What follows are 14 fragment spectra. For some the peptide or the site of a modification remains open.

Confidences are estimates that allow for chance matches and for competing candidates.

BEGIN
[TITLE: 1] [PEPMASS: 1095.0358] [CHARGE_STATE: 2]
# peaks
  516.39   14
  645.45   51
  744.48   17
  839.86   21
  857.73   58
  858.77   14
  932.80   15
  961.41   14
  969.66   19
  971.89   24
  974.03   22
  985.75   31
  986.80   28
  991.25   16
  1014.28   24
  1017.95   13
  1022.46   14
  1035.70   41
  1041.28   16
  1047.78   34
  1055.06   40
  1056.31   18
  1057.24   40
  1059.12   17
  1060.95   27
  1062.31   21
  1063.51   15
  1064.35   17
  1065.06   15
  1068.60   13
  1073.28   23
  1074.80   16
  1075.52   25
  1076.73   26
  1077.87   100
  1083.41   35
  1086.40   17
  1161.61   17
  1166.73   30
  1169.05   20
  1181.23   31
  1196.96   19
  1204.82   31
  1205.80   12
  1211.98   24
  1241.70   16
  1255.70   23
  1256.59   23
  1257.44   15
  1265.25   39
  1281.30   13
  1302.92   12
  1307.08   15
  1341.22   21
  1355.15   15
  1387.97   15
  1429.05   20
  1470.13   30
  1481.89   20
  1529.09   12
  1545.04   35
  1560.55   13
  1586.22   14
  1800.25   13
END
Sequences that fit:
  QDM(ox)VDDEELLQLVELEVR	probable, 90%
Mods: oxidation on M3
From protein: Elongation factor Tu (SELMODRAFT_236411, D8T8L9)
Residues: 134-151
Peaks accounted for: 516.39 [y4], 645.45 [y5], 744.48 [y6], 857.73 [y7], 985.75 [y8], 1211.98 [y10], 1341.22 [y11], 1470.13 [y12], 1204.82 [b10], 1545.04 [b13], 961.41 [b8-17], 1086.40 [prec-18^2+], 858.77 [y7 isotope], 1205.80 [b10 isotope]

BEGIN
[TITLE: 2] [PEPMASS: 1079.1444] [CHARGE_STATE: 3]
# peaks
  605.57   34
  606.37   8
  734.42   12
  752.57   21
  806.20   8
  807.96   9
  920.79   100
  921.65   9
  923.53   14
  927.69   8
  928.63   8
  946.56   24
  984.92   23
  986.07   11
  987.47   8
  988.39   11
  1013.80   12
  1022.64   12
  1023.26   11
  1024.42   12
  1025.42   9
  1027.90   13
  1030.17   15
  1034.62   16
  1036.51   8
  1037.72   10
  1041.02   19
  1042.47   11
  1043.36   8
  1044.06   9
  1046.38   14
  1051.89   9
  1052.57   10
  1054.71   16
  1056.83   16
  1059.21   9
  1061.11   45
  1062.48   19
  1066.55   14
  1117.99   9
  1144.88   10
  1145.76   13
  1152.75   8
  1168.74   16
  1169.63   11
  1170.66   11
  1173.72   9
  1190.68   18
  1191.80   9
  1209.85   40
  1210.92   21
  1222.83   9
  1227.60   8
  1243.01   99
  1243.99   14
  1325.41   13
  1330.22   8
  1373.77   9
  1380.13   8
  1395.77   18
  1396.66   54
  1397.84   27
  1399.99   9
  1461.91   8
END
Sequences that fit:
  M(ox)YQGAGGAPGDM(ox)PMPGAGAGGYPGAGGGGAGAGAGAGPK	uncertain, 50%
  M(ox)YQGAGGAPGDMPM(ox)PGAGAGGYPGAGGGGAGAGAGAGPK	outside chance, 5%
  other	uncertain, 45%
Peaks accounted for for the first candidate: 927.69 [y13], 1209.85 [y17], 605.57 [y17^2+], 920.79 [y25^2+], 1034.62 [y27^2+], 1243.01 [y31^2+], 752.57 [b8], 1168.74 [b12], 1396.66 [b14], 1037.72 [y15-18], 734.42 [b8-18], 1169.63 [b12 isotope], 1210.92 [y17 isotope], 1397.84 [b14 isotope]

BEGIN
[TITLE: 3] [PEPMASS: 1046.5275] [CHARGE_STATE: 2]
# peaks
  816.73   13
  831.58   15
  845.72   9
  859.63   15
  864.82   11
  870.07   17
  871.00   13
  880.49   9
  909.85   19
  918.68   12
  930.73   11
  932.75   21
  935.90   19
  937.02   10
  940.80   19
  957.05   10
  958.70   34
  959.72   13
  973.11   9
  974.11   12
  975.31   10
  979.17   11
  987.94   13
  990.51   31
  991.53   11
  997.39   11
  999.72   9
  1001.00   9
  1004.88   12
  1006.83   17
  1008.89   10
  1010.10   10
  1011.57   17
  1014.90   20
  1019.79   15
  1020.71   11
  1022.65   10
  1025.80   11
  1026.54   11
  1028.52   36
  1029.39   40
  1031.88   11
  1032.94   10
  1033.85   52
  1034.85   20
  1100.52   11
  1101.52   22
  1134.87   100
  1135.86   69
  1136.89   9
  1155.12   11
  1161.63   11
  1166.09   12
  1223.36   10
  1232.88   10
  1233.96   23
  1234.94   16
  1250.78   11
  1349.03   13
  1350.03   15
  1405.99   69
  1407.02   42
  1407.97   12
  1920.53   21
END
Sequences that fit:
  MLVDDIGDVTTTNDGATILK	probable, 90%
Mods: none
Peaks accounted for: 932.75 [y9], 1033.85 [y10], 1134.87 [y11], 1233.96 [y12], 1349.03 [y13], 1405.99 [y14], 859.63 [b8], 958.70 [b9], 930.73 [a9], 831.58 [a8 or y8], 959.72 [b9 isotope], 1034.85 [y10 isotope], 1135.86 [y11 isotope], 1234.94 [y12 isotope], 1407.02 [y14 isotope]

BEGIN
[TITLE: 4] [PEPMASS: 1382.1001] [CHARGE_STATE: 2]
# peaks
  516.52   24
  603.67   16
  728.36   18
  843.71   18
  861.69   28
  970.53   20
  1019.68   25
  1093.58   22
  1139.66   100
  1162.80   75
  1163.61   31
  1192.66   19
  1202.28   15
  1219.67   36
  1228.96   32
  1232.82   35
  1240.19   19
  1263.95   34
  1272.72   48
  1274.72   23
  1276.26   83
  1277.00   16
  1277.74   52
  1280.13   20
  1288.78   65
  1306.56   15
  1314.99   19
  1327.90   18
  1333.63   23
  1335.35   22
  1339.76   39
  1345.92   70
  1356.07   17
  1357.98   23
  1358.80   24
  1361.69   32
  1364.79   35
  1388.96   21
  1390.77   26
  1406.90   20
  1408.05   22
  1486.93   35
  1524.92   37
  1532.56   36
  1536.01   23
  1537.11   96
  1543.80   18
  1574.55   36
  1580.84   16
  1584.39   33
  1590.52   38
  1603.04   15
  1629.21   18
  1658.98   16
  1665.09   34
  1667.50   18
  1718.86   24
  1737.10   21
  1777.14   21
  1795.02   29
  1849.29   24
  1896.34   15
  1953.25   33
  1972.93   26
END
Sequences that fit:
  VIIQEEEEEEEEDGDEEESLIDR	secure, 99%
Mods: none
From protein: Membrane protein of ER body-like protein (SELMODRAFT_445146, D8SG50)
Residues: 892-914
Peaks accounted for: 516.52 [y4], 603.67 [y5], 861.69 [y7], 1162.80 [y10], 1277.74 [y11], 1406.90 [y12], 1536.01 [y13], 1665.09 [y14], 1219.67 [y20^2+], 1276.26 [y21^2+], 1228.96 [b10], 1357.98 [b11], 1486.93 [b12], 1658.98 [b14], 843.71 [y7-18], 1163.61 [y10 isotope], 1358.80 [b11 isotope], 1408.05 [y12 isotope]

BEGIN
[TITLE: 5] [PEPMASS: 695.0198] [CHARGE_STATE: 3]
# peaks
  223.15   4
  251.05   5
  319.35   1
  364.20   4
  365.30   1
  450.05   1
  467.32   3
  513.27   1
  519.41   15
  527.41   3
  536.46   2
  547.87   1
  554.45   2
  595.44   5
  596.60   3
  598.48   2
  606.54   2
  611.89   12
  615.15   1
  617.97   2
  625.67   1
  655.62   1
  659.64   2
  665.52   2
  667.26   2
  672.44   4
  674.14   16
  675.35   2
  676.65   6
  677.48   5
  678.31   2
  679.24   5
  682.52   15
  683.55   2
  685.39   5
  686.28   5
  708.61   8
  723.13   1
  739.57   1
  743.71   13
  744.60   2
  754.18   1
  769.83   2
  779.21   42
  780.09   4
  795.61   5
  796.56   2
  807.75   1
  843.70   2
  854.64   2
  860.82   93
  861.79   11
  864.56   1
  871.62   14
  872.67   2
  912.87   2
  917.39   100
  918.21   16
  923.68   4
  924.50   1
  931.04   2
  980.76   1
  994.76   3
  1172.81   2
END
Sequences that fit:
  SYLYAEDVAEAFEVVLHK	probable, 90%
Mods: none
Peaks accounted for: 595.44 [y5], 871.62 [y7], 743.71 [y13^2+], 779.21 [y14^2+], 860.82 [y15^2+], 917.39 [y16^2+], 611.89 [y16^3+], 251.05 [b2], 364.20 [b3], 223.15 [a2], 365.30 [b3 isotope], 872.67 [y7 isotope]

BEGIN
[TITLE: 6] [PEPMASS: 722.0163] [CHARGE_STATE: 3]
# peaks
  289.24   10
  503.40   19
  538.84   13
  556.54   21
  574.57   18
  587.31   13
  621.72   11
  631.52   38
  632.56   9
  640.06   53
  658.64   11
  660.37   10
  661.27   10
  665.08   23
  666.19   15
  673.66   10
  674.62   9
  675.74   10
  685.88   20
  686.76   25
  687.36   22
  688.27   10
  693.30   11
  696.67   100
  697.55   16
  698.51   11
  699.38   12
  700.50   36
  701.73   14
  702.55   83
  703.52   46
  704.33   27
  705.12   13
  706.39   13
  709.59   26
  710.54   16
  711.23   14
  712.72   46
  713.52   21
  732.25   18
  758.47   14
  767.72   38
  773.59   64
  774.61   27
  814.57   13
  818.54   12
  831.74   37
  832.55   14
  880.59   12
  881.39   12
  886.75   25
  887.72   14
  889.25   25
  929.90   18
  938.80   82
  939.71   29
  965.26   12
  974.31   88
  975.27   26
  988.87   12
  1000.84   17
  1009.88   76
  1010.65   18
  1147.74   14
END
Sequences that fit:
  ADRDEASPYAAMLAAQDVAAK	secure, 99%
Mods: none
From protein: 40S ribosomal protein S14 (SELMODRAFT_183051, D8SVD4)
Residues: 64-84
Peaks accounted for: 289.24 [y3], 503.40 [y5], 631.52 [y6], 702.55 [y7], 773.59 [y8], 886.75 [y9], 660.37 [y19^3+], 587.31 [b5], 538.84 [b10^2+], 1147.74 [b11], 574.57 [b11^2+], 640.06 [b12^2+], 696.67 [b13^2+], 732.25 [b14^2+], 767.72 [b15^2+], 831.74 [b16^2+], 889.25 [b17^2+], 938.80 [b18^2+], 974.31 [b19^2+], 1009.88 [b20^2+], 965.26 [b19-18^2+], 632.56 [y6 isotope], 703.52 [y7 isotope], 774.61 [y8 isotope], 887.72 [y9 isotope]

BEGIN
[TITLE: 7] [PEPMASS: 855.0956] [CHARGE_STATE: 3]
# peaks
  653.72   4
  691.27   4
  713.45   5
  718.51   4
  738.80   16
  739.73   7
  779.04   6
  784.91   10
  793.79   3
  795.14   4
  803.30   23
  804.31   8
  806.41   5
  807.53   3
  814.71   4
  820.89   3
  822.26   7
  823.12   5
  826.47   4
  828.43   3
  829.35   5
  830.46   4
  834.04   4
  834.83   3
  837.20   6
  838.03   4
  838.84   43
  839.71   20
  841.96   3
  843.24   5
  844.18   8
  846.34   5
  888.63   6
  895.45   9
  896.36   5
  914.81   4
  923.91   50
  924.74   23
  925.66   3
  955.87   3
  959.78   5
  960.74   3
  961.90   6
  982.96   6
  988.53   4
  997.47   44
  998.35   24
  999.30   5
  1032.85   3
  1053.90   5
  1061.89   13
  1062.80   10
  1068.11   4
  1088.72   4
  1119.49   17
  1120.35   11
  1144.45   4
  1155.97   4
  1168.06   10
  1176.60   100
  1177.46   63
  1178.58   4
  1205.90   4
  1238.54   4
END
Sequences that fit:
  VINDEFGLAEGLM(ox)TTVHATTATQK	probable, 90%
Mods: oxidation on M13
From protein: glyceraldehyde-3-phosphate dehydrogenase (phosphorylating) (SELMODRAFT_439282, D8R3A6)
Residues: 288-311
Peaks accounted for: 738.80 [y14^2+], 803.30 [y15^2+], 838.84 [y16^2+], 895.45 [y17^2+], 923.91 [y18^2+], 997.47 [y19^2+], 1061.89 [y20^2+], 1119.49 [y21^2+]

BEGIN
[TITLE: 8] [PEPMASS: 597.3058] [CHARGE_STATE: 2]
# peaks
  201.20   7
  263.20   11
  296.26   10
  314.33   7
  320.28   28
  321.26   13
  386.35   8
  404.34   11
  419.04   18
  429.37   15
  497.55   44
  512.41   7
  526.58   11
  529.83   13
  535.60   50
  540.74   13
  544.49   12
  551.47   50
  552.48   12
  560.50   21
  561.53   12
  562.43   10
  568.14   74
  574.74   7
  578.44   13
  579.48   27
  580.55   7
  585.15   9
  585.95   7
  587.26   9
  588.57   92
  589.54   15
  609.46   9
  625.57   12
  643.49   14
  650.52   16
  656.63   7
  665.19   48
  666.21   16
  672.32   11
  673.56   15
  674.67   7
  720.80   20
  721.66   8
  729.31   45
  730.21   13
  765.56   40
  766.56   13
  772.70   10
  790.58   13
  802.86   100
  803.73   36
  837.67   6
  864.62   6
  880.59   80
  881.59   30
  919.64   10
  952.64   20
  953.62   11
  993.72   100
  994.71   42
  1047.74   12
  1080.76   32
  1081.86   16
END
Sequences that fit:
  LSLDDVFEQK	secure, 99%
Mods: none
Peaks accounted for: 404.34 [y3], 551.47 [y4], 650.52 [y5], 765.56 [y6], 880.59 [y7], 993.72 [y8], 497.55 [y8^2+], 1080.76 [y9], 201.20 [b2], 314.33 [b3], 429.37 [b4], 544.49 [b5], 643.49 [b6], 790.58 [b7], 919.64 [b8], 1047.74 [b9], 386.35 [y3-18], 296.26 [b3-18], 625.57 [b6-18], 588.57 [prec-18^2+], 552.48 [y4 isotope], 766.56 [y6 isotope], 881.59 [y7 isotope], 994.71 [y8 isotope], 1081.86 [y9 isotope]

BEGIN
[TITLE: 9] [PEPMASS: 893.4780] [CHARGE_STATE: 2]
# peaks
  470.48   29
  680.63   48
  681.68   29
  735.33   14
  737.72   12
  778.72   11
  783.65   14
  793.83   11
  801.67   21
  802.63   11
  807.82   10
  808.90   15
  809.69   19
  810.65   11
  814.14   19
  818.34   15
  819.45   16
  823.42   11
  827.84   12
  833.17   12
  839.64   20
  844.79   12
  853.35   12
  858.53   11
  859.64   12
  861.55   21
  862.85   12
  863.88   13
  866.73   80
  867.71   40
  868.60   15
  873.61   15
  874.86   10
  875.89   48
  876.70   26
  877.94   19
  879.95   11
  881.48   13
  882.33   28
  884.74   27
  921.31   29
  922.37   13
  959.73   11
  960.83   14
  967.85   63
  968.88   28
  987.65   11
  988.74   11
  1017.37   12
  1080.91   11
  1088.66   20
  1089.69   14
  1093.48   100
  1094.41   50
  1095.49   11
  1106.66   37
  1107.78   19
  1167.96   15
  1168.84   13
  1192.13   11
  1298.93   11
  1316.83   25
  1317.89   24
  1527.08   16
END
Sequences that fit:
  STVDESSLTGEPLPILK	secure, 99%
Mods: none
Peaks accounted for: 470.48 [y4], 680.63 [y6], 809.69 [y7], 866.73 [y8], 967.85 [y9], 1080.91 [y10], 1167.96 [y11], 819.45 [b8], 1106.66 [b11], 1316.83 [b13], 1088.66 [b11-18], 884.74 [prec-18^2+], 810.65 [y7 isotope], 867.71 [y8 isotope], 968.88 [y9 isotope], 1089.69 [b11-18 isotope], 1107.78 [b11 isotope], 1168.84 [y11 isotope], 1317.89 [b13 isotope]

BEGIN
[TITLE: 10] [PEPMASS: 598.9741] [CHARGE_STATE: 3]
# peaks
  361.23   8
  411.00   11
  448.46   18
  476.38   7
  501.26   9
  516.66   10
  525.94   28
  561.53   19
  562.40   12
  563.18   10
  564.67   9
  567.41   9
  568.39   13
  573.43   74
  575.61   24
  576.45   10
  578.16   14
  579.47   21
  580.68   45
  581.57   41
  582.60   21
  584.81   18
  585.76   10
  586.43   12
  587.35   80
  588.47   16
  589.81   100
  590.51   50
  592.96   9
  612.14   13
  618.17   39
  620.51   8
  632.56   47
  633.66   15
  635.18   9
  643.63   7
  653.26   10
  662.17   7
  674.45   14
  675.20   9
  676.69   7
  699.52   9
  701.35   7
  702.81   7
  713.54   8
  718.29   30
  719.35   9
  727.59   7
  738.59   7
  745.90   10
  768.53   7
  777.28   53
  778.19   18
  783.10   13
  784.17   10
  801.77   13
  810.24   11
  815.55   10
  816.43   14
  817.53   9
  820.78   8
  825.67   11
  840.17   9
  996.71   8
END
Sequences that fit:
  EM(ox)TLEEAETLALSTLK	probable, 90%
Mods: oxidation on M2
Peaks accounted for: 361.23 [y3], 448.46 [y4], 561.53 [y5], 632.56 [y6], 653.26 [y12^2+], 620.51 [b5], 525.94 [b9^2+], 618.17 [b11^2+], 674.45 [b12^2+], 718.29 [b13^2+], 768.53 [b14^2+], 727.59 [y7-18], 573.43 [b10-18^2+], 633.66 [y6 isotope]

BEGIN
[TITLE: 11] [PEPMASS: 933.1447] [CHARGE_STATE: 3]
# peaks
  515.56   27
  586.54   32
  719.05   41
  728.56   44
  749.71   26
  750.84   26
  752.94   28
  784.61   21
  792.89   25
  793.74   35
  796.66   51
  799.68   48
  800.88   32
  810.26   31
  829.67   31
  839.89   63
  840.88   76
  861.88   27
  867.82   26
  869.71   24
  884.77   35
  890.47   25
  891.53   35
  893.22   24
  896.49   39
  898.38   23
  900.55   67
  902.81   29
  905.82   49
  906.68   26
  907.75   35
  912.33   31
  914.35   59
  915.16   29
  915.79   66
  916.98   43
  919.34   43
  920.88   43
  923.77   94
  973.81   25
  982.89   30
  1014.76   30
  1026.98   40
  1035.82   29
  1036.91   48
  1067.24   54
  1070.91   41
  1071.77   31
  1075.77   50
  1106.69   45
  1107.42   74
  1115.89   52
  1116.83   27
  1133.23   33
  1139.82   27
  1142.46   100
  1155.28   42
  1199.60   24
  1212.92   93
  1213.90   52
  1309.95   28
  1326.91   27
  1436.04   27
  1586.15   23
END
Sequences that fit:
  DKFASVPSGGAGGAVAAAAPAASSAAAAPEAAK	probable, 90%
Mods: none
From protein: Uncharacterized protein (SELMODRAFT_139397, D8QQ15)
Residues: 60-92
Peaks accounted for: 515.56 [y5], 586.54 [y6], 728.56 [y8], 799.68 [y9], 973.81 [y11], 1115.89 [y13], 1212.92 [y14], 1075.77 [y27^2+], 1586.15 [b19], 793.74 [b19^2+], 1035.82 [b25^2+], 1106.69 [b27^2+], 1142.46 [b28^2+], 869.71 [y10-17], 784.61 [b19-18^2+], 1116.83 [y13 isotope], 1213.90 [y14 isotope]

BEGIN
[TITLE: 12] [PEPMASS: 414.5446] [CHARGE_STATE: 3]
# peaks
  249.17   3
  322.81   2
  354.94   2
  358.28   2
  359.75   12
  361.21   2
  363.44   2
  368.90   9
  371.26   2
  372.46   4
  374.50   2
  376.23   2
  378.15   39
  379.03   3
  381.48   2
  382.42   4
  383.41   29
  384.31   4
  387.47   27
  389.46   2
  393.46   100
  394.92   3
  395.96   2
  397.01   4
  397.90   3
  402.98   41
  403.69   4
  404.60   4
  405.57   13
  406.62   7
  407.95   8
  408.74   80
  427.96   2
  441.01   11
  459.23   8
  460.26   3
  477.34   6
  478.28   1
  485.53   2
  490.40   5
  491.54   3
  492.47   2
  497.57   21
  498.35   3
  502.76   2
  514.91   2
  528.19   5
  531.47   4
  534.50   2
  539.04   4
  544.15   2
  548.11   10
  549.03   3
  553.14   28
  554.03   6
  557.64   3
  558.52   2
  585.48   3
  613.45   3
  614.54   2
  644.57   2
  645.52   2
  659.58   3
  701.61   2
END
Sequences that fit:
  M(ox)TLDFQTNKK	probable, 95%
Mods: oxidation on M1
From protein: 40S ribosomal protein S17 (SELMODRAFT_228129, D8RLW3)
Residues: 24-33
Peaks accounted for: 490.40 [y4], 383.41 [y6^2+], 441.01 [y7^2+], 497.57 [y8^2+], 249.17 [b2], 477.34 [b4], 459.23 [b4-18], 548.11 [y9^2+ or b9^2+], 408.74 [prec-18^3+], 460.26 [b4-18 isotope], 478.28 [b4 isotope]

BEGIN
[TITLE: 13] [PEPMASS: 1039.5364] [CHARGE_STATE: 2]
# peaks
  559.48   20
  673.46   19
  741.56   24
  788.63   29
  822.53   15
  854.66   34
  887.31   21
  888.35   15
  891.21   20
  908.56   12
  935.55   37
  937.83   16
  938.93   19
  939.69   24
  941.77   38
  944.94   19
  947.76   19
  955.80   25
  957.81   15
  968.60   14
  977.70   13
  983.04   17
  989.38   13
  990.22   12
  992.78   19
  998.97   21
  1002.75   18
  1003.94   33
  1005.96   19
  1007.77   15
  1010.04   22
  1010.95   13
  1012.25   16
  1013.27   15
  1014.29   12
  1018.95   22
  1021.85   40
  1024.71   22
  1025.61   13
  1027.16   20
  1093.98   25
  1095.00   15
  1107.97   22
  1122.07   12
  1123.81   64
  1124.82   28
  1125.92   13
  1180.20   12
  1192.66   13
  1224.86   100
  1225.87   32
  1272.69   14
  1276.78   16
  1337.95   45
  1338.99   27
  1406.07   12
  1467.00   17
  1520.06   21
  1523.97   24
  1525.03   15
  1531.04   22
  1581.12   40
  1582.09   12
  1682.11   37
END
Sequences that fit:
  LALVTGGEITSTFDNPESVK	secure, 99%
Mods: none
Peaks accounted for: 559.48 [y5], 673.46 [y6], 788.63 [y7], 935.55 [y8], 1123.81 [y10], 1224.86 [y11], 1337.95 [y12], 1467.00 [y13], 1523.97 [y14], 1581.12 [y15], 1682.11 [y16], 891.21 [y17^2+], 947.76 [y18^2+], 741.56 [b8], 854.66 [b9], 955.80 [b10], 1406.07 [b14], 1520.06 [b15], 937.83 [b10-18], 1124.82 [y10 isotope], 1225.87 [y11 isotope], 1338.99 [y12 isotope], 1525.03 [y14 isotope], 1582.09 [y15 isotope]

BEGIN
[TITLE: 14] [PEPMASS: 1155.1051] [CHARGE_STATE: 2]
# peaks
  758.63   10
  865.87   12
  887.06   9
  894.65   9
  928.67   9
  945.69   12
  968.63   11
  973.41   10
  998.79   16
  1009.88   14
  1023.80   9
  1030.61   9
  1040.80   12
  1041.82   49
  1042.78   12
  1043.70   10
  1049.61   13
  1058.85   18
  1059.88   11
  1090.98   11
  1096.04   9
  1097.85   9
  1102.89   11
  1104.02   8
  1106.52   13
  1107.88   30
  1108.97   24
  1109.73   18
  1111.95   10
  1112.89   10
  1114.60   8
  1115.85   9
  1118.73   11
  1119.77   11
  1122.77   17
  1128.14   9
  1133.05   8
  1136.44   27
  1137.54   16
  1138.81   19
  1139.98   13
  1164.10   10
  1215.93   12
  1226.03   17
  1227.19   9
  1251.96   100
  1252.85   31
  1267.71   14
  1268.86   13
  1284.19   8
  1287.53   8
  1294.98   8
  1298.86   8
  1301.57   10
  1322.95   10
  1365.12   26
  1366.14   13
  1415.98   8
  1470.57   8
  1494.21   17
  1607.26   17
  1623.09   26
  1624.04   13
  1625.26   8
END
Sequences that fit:
  STATNVEIELPLPADATTPNVR	probable, 90%
Mods: none
From protein: MHD domain-containing protein (SELMODRAFT_100170, D8RD97)
Residues: 309-330
Peaks accounted for: 758.63 [y7], 1041.82 [y10], 1251.96 [y12], 1365.12 [y13], 1494.21 [y14], 1607.26 [y15], 1111.95 [y21^2+], 945.69 [b9], 1058.85 [b10], 1623.09 [b16], 1023.80 [y10-18], 928.67 [b9-17], 1040.80 [b10-18], 1138.81 [b11-17], 1042.78 [y10 isotope], 1059.88 [b10 isotope], 1139.98 [b11-17 isotope], 1252.85 [y12 isotope], 1624.04 [b16 isotope]

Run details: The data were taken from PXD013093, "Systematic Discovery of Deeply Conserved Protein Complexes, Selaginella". Sample organism: Selaginella moellendorffii. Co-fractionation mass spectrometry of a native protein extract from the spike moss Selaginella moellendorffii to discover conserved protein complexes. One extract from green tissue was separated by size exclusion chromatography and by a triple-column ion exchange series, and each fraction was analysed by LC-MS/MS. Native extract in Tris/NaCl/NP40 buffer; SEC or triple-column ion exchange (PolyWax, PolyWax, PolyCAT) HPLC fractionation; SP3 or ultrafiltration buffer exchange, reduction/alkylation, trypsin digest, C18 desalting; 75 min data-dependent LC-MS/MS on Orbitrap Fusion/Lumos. Enzyme: trypsin. Instrument of acquisition: Orbitrap Fusion Lumos. Fragment tolerance: 0.5 m/z.